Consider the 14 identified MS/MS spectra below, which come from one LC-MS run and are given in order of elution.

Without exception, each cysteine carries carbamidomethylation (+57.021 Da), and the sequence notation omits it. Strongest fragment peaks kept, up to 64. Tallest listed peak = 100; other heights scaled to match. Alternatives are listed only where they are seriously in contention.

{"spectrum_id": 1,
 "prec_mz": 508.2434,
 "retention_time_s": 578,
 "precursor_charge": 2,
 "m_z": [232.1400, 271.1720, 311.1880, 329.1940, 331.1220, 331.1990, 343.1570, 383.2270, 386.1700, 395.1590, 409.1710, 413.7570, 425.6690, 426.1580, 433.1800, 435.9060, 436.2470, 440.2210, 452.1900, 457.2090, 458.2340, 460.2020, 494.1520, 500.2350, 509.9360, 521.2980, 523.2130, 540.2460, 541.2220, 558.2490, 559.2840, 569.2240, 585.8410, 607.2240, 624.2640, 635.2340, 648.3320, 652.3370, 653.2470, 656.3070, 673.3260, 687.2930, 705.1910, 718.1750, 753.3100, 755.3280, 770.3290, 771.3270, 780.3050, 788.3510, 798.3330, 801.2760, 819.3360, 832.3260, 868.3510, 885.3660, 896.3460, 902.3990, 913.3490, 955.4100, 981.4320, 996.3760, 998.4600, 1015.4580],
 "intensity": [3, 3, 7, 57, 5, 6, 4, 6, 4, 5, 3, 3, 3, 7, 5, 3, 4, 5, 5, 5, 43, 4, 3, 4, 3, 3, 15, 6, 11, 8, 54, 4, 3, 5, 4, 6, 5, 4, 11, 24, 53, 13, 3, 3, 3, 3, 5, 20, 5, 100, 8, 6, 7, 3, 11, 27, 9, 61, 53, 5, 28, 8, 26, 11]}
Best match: LNDNTEPGR (prob. 99%)
Precursor error: -0.8 ppm | Source protein: Asparagine--tRNA ligase (asnS, A0A1M5TF72) | Residues: 381-389 | Taxon: Flavobacterium johnsoniae
Peak labels: 232.1400 (y2); 329.1940 (y3); 458.2340 (y4); 559.2840 (y5); 673.3260 (y6); 788.3510 (y7); 902.3990 (y8); 343.1570 (b3); 457.2090 (b4); 558.2490 (b5); 687.2930 (b6); 440.2210 (y4-H2O); 656.3070 (y6-NH3); 770.3290 (y7-H2O); 771.3270 (y7-NH3); 386.1700 (y7-NH3++); 885.3660 (y8-NH3); 540.2460 (b5-H2O); 541.2220 (b5-NH3); 331.1220 (internal DNT)

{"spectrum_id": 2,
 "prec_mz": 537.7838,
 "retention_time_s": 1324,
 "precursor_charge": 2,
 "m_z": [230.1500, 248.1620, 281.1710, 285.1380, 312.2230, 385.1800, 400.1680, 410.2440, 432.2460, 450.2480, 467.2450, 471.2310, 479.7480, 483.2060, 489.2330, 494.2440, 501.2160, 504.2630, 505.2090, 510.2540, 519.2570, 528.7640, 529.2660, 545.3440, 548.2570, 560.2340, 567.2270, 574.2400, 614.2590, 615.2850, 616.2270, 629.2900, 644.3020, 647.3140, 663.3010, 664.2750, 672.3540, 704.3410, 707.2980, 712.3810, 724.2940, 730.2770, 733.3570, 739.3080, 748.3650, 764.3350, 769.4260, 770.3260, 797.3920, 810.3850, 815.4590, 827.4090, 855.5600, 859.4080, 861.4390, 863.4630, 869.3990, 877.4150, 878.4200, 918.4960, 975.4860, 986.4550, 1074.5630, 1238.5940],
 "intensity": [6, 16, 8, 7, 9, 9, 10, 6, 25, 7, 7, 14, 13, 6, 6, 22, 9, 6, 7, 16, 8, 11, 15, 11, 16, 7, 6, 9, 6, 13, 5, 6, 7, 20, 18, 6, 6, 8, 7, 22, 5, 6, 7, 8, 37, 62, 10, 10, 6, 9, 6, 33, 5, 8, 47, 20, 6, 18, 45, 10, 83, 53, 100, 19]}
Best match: VNLTHFDTK (prob. 99%)
Precursor error: +2.3 ppm | Source protein: Translocation and assembly module TamB C-terminal domain-containing protein (SAMN05444388_11394, A0A1M5UCF7) | Residues: 180-188 | Taxon: Flavobacterium johnsoniae
Peak labels: 248.1620 (y2); 510.2540 (y4); 647.3140 (y5); 748.3650 (y6); 861.4390 (y7); 975.4860 (y8); 712.3810 (b6); 827.4090 (b7); 230.1500 (y2-H2O); 410.2440 (b4-H2O); 810.3850 (b7-NH3); 529.2660 (precursor-NH3++); 1074.5630 (precursor)

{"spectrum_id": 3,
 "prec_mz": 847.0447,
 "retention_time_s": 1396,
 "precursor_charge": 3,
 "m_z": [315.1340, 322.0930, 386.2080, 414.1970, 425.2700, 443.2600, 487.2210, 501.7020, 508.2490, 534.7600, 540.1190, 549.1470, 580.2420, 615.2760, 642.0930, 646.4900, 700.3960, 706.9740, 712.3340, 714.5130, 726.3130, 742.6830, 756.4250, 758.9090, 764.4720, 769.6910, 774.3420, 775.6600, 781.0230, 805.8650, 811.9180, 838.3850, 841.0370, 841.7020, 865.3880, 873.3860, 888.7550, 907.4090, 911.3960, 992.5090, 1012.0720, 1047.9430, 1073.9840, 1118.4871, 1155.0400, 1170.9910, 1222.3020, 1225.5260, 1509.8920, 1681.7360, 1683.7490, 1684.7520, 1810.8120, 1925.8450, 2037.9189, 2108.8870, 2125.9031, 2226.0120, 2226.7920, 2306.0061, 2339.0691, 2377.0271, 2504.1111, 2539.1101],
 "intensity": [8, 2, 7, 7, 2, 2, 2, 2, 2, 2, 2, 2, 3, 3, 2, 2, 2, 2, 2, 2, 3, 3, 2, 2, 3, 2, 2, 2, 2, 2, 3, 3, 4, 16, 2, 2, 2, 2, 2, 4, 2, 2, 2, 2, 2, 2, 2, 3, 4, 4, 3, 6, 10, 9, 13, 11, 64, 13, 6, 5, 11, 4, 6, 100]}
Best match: AENVSNNGATQNNSDHFSNDYLK (prob. 90%)
Precursor error: +4.5 ppm | Source protein: Outer membrane receptor proteins, mostly Fe transport (SAMN05444388_102258, A0A1M5IUG1) | Residues: 512-534 | Taxon: Flavobacterium johnsoniae
Peak labels: 1225.5260 (y10); 1810.8120 (y16); 2125.9031 (y19); 2339.0691 (y21); 315.1340 (b3); 414.1970 (b4); 615.2760 (b6); 2108.8870 (y19-NH3); 386.2080 (a4); 841.0370 (precursor-H2O+++); 2539.1101 (precursor)

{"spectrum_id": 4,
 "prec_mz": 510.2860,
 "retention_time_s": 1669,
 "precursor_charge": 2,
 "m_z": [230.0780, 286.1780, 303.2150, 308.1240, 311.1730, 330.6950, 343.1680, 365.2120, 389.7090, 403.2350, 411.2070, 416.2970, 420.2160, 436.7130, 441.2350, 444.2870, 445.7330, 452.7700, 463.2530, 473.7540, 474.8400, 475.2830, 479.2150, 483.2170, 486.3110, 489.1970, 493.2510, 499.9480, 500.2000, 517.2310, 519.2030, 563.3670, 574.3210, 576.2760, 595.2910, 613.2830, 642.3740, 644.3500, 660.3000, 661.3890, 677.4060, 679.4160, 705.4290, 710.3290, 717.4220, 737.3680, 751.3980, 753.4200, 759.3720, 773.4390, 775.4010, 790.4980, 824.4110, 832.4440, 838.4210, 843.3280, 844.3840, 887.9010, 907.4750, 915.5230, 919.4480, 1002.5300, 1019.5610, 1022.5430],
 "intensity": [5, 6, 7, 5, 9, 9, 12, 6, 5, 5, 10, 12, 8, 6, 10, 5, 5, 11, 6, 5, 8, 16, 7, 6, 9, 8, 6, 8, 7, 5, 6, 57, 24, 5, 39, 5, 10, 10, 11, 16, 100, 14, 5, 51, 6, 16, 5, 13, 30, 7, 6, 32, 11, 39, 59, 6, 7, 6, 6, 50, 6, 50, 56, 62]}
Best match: DNLNFLKR (prob. 99%)
Precursor error: +1.4 ppm | Source protein: Magnesium transport protein CorA (corA, A0A1M5M5I4) | Residues: 217-224 | Taxon: Flavobacterium johnsoniae
Peak labels: 303.2150 (y2); 416.2970 (y3); 563.3670 (y4); 677.4060 (y5); 790.4980 (y6); 452.7700 (y7++); 230.0780 (b2); 343.1680 (b3); 330.6950 (y5-NH3++); 1019.5610 (precursor)

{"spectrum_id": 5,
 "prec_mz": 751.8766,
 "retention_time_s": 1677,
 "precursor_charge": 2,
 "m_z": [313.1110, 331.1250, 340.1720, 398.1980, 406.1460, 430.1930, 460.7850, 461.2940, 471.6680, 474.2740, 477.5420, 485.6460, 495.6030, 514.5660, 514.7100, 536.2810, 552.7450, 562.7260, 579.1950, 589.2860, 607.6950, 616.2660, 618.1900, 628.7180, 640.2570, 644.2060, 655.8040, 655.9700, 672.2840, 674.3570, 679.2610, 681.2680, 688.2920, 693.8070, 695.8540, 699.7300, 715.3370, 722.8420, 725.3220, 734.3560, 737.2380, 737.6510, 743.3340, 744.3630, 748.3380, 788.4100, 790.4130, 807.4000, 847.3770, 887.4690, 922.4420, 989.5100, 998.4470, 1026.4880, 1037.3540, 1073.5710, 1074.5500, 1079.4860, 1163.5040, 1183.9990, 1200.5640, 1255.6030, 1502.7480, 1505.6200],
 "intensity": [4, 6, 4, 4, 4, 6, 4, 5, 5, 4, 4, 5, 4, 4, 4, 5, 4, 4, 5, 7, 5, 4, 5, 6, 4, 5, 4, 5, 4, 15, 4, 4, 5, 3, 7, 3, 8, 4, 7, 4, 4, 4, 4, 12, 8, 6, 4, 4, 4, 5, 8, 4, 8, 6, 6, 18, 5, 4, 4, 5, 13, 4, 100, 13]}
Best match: NSEVWVNGHYLGK (prob. 90%)
Precursor error: +4.8 ppm | Source protein: Beta-galactosidase (SAMN05444388_10929, A0A1M5RVR4) | Residues: 122-134 | Taxon: Flavobacterium johnsoniae
Peak labels: 674.3570 (y6); 788.4100 (y7); 887.4690 (y8); 1073.5710 (y9); 331.1250 (b3); 430.1930 (b4); 616.2660 (b5); 715.3370 (b6); 313.1110 (b3-H2O)

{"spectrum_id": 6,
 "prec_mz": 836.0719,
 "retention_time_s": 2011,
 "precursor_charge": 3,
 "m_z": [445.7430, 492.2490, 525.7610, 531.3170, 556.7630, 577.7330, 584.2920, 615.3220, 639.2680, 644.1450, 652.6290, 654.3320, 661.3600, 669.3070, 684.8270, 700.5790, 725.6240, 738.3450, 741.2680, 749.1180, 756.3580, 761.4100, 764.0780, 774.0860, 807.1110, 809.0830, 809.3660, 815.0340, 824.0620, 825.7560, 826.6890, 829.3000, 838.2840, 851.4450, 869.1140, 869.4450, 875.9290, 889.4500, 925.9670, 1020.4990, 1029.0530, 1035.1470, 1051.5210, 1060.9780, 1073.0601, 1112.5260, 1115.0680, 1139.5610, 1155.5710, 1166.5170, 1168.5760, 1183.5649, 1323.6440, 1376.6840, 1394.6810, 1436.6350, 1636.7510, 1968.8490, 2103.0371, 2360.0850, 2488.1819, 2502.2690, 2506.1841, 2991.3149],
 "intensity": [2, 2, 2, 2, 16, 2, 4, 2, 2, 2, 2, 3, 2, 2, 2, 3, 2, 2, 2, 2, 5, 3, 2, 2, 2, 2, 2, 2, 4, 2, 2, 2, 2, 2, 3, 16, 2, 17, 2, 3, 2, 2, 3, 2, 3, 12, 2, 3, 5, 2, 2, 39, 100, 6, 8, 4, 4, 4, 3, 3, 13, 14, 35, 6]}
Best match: YDKYSVLNEAPSSYQTEAALEK (prob. 90%)
Precursor error: +1.1 ppm | Source protein: Type I restriction enzyme endonuclease subunit (Fjoh_4396, A5FBL4) | Residues: 22-43 | Taxon: Flavobacterium johnsoniae
Peak labels: 531.3170 (y5); 761.4100 (y7); 889.4500 (y8); 1139.5610 (y10); 1323.6440 (y12); 1394.6810 (y13); 875.9290 (y16++); 756.3580 (b6); 869.4450 (b7); 492.2490 (b8++); 1112.5260 (b9); 556.7630 (b9++); 1183.5649 (b10); 809.3660 (b14++); 2360.0850 (b21); 1376.6840 (y13-H2O); 639.2680 (b5-H2O); 738.3450 (b6-H2O); 851.4450 (b7-H2O); 1166.5170 (b10-NH3); 1155.5710 (a10)

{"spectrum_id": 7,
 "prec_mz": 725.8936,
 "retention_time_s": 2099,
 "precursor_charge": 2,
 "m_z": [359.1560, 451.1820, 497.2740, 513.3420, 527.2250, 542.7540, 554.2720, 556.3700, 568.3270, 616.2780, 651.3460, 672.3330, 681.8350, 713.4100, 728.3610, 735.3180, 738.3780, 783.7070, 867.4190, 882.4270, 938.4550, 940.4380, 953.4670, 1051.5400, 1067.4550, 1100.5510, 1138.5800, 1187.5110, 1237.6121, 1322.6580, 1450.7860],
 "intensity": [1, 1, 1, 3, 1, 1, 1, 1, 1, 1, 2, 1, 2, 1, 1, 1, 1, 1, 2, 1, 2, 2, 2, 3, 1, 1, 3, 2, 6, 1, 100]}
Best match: KAISIAESFEISR (prob. 90%)
Precursor error: -7.0 ppm | Source protein: Probable malate:quinone oxidoreductase (mqo, A5FGX2) | Residues: 82-94 | Taxon: Flavobacterium johnsoniae
Peak labels: 651.3460 (y5); 738.3780 (y6); 867.4190 (y7); 938.4550 (y8); 1051.5400 (y9); 1138.5800 (y10); 513.3420 (b5); 1450.7860 (precursor)

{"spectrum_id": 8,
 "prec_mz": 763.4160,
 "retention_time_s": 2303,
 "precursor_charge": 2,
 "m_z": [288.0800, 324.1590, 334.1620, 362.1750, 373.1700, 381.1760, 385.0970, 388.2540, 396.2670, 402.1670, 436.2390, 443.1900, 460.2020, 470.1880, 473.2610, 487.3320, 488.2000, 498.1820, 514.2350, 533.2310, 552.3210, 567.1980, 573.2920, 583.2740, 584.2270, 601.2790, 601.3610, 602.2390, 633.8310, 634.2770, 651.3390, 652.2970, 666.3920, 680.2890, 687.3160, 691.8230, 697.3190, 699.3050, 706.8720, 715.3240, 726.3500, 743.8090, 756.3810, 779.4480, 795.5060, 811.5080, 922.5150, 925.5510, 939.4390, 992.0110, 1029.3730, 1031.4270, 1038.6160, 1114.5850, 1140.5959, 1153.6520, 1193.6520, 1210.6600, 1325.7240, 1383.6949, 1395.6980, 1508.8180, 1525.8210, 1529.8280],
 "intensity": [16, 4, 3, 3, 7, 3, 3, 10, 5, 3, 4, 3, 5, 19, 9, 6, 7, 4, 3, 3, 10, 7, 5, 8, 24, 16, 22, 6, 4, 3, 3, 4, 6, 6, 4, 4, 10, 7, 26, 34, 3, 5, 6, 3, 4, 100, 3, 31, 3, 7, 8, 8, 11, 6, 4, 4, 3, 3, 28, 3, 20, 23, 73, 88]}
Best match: SVEGDLVPVTIGDPK (prob. 90%)
Precursor error: +9.1 ppm
Peak labels: 925.5510 (y9); 1038.6160 (y10); 1153.6520 (y11); 1210.6600 (y12); 373.1700 (b4); 488.2000 (b5); 601.2790 (b6); 1193.6520 (y12-NH3); 470.1880 (b5-H2O); 583.2740 (b6-H2O); 460.2020 (a5)

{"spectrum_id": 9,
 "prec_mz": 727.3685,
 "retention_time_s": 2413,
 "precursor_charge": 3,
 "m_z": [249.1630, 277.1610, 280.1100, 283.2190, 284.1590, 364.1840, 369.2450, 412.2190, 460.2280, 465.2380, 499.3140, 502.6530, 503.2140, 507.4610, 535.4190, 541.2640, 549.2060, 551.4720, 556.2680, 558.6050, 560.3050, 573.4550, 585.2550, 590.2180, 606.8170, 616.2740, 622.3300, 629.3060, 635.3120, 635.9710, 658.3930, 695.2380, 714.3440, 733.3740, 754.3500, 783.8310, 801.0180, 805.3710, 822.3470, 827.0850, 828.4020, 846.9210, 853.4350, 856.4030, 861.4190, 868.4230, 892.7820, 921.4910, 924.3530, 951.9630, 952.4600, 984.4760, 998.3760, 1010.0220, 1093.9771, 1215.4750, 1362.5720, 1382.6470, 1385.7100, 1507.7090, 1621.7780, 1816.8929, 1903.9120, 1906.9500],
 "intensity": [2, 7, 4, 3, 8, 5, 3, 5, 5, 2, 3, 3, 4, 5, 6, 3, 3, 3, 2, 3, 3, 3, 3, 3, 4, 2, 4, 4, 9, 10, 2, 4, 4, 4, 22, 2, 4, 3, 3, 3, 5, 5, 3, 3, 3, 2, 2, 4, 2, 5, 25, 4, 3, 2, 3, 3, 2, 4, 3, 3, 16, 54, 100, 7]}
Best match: YISPVIPDEIDDDREYIK (prob. 90%)
Precursor error: +7.0 ppm | Source protein: histidine kinase (SAMN05444388_104230, A0A1M5MNF0) | Residues: 777-794 | Taxon: Flavobacterium johnsoniae
Peak labels: 412.2190 (y6++); 1507.7090 (y12); 754.3500 (y12++); 1816.8929 (y15); 1903.9120 (y16); 952.4600 (y16++); 635.3120 (y16+++); 364.1840 (b3); 560.3050 (b5); 249.1630 (a2); 284.1590 (internal SPV)

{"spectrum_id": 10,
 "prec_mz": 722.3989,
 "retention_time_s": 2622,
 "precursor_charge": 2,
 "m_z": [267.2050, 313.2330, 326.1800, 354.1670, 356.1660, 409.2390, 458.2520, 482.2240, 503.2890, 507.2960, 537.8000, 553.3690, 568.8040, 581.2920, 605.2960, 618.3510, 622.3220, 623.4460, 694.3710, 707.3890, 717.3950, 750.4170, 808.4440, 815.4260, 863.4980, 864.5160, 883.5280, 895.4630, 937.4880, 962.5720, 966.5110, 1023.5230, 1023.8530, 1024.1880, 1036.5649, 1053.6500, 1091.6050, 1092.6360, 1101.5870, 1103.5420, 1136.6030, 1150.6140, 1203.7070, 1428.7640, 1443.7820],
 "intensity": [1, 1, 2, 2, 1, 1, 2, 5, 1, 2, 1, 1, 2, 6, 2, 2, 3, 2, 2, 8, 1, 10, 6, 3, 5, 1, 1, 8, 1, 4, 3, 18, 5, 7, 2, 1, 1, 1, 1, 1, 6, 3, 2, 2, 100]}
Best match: [Gln->pyro-Glu]-QEIQVLKDVNFK (prob. 99%)
Precursor error: +4.4 ppm | Source protein: ABC transporter, permease/ATP-binding protein (SAMN05444388_11538, A0A1M6TKT4) | Residues: 365-376 | Taxon: Flavobacterium johnsoniae
Peak labels: 507.2960 (y4); 622.3220 (y5); 750.4170 (y6); 863.4980 (y7); 962.5720 (y8); 1203.7070 (y10); 354.1670 (b3); 482.2240 (b4); 581.2920 (b5); 694.3710 (b6); 937.4880 (b8); 1036.5649 (b9); 1150.6140 (b10); 605.2960 (y5-NH3); 1443.7820 (precursor)

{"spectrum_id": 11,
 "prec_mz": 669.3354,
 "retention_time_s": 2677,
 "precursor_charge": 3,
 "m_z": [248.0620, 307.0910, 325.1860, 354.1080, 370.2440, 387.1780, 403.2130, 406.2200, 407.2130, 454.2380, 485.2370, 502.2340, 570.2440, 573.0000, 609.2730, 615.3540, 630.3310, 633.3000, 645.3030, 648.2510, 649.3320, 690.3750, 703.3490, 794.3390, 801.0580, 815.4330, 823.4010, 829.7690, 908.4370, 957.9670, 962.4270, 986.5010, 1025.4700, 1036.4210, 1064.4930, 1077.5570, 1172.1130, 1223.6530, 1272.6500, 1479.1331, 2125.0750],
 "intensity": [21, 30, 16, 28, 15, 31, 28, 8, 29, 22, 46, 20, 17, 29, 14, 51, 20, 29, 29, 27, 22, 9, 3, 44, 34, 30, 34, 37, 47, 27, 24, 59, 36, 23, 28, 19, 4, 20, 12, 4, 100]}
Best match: LTQGNSTINGLLWSDMQK (prob. 90%)
Precursor error: -4.7 ppm | Source protein: Proline iminopeptidase (SAMN05444388_109127, A0A1M5S570) | Residues: 211-228 | Taxon: Flavobacterium johnsoniae
Peak labels: 406.2200 (y3); 794.3390 (y6); 1077.5570 (y9); 703.3490 (y12++); 815.4330 (b8); 986.5010 (b10); 823.4010 (y15-H2O++); 325.1860 (b3-H2O)

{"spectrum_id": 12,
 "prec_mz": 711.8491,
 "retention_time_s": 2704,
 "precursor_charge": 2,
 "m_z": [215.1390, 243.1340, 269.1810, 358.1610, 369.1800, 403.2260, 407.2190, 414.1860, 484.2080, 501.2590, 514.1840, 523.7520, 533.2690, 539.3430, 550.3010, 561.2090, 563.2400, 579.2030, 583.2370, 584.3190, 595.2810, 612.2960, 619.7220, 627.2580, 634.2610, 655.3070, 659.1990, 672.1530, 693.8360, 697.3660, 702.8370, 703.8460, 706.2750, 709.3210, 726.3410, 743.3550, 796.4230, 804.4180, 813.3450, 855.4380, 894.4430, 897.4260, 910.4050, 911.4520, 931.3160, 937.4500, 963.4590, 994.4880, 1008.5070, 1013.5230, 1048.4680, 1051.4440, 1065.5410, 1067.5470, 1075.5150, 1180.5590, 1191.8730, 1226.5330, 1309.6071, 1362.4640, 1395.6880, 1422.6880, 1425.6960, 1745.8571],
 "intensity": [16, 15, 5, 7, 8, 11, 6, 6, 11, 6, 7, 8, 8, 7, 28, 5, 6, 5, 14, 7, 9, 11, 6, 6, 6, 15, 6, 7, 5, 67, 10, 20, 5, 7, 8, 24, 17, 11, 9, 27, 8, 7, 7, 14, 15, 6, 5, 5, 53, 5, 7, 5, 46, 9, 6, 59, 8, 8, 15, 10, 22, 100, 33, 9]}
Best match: IEDGPDVFFIDR (prob. 99%)
Precursor error: +0.7 ppm | Source protein: 3-isopropylmalate dehydratase large subunit (leuC, A5FKC6) | Residues: 18-29 | Taxon: Flavobacterium johnsoniae
Peak labels: 403.2260 (y3); 550.3010 (y4); 697.3660 (y5); 796.4230 (y6); 911.4520 (y7); 1008.5070 (y8); 1065.5410 (y9); 533.2690 (y9++); 1180.5590 (y10); 1309.6071 (y11); 655.3070 (y11++); 243.1340 (b2); 358.1610 (b3); 627.2580 (b6); 726.3410 (b7); 894.4430 (y7-NH3); 215.1390 (a2); 702.8370 (precursor-H2O++); 1422.6880 (precursor)

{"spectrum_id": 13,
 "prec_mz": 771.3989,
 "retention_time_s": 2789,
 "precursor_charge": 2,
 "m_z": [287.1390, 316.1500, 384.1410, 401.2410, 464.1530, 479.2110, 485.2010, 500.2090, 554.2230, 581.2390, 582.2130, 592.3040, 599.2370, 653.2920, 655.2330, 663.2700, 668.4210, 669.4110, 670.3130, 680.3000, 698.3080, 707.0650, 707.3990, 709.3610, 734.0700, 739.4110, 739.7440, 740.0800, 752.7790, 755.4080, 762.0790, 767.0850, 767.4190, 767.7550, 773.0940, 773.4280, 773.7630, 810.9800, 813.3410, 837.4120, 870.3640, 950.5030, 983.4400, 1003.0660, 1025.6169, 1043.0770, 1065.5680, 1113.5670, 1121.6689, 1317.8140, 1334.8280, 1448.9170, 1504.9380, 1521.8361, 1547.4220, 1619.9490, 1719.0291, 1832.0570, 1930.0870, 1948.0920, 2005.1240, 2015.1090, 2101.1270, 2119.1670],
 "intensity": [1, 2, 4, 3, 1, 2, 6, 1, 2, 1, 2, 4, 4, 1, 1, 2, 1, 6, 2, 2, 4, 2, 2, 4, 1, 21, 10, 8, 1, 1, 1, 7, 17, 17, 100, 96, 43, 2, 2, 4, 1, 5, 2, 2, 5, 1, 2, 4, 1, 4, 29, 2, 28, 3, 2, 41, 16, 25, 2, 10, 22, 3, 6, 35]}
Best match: ISDLYIEDASFLR (prob. 90%)
Precursor error: +3.8 ppm | Source protein: TonB-linked outer membrane protein, SusC/RagA family (SAMN05444388_104335, A0A1M5MWP8) | Residues: 1047-1059 | Taxon: Flavobacterium johnsoniae
Peak labels: 837.4120 (y7); 950.5030 (y8); 1113.5670 (y9); 316.1500 (b3); 592.3040 (b5)

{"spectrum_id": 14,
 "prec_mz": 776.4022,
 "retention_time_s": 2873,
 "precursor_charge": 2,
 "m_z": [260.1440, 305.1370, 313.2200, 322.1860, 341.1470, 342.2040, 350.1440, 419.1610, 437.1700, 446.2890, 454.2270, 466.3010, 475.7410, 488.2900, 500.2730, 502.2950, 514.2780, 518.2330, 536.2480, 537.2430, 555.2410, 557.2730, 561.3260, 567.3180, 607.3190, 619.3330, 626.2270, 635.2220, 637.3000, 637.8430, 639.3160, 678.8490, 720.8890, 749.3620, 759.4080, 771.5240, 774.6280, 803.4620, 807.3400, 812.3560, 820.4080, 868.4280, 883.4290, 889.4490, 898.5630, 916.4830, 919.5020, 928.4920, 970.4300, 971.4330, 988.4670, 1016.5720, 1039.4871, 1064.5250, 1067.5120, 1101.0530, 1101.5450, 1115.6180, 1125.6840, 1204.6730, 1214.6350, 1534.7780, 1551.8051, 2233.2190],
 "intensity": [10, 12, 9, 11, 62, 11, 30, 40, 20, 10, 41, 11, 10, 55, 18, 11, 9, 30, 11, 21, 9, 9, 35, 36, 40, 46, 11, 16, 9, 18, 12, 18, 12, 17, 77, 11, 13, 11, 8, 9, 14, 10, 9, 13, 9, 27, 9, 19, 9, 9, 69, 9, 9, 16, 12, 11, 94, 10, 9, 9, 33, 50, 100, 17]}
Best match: [Gln->pyro-Glu]-QHTSVVNAIMPLMK (prob. 99%)
Precursor error: -3.3 ppm | Source protein: Ketol-acid reductoisomerase (NADP(+)) (ilvC, A5FFY3) | Residues: 110-123 | Taxon: Flavobacterium johnsoniae
Peak labels: 488.2900 (y4); 619.3330 (y5); 803.4620 (y7); 1016.5720 (y9); 1115.6180 (y10); 720.8890 (y13++); 350.1440 (b3); 437.1700 (b4); 536.2480 (b5); 749.3620 (b7); 820.4080 (b8); 1064.5250 (b10); 637.8430 (b12++); 260.1440 (y2-H2O); 500.2730 (y9-NH3++); 419.1610 (b4-H2O); 518.2330 (b5-H2O); 1551.8051 (precursor)

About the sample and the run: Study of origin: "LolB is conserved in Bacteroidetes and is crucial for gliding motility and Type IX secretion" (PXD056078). The material is from Flavobacterium johnsoniae. The proteins had been digested by trypsin. Instrument = timsTOF Pro.